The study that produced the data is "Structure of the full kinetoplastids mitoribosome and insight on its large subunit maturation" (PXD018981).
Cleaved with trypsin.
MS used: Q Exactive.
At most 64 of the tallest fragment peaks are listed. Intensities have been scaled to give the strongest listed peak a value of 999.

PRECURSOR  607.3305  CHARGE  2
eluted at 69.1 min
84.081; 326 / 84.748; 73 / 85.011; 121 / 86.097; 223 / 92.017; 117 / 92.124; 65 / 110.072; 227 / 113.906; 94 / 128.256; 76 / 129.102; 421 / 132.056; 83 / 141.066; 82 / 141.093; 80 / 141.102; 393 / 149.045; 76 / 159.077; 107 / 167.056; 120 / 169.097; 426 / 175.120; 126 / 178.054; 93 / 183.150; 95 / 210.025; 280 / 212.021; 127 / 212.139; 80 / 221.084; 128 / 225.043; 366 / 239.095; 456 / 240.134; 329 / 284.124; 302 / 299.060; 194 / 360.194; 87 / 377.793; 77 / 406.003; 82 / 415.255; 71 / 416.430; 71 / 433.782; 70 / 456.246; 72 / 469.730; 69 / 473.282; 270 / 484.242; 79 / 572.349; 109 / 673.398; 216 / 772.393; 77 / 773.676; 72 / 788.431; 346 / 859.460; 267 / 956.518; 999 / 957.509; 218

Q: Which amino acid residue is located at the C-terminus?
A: That is arginine (R).

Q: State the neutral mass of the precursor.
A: First m/z − 1.00728, then × 2: 1212.646 Da.

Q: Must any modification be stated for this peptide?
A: None to report.

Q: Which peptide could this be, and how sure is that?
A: ASVPADTVLANR (99%)

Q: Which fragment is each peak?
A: y(9) 956.518, y(7) 788.431, b(3)-H2O 240.134, internal-PAD 284.124, y(4) 473.282, y(8) 859.460, imm L/I 86.097, y(6) 673.398, y(1) 175.120, y(5) 572.349, b(2) 159.077, y(3) 360.194, b(2)-H2O 141.066, internal-PADTV 484.242

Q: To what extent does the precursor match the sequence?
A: The error is +0.2 ppm, given a calculated m/z of 607.3304.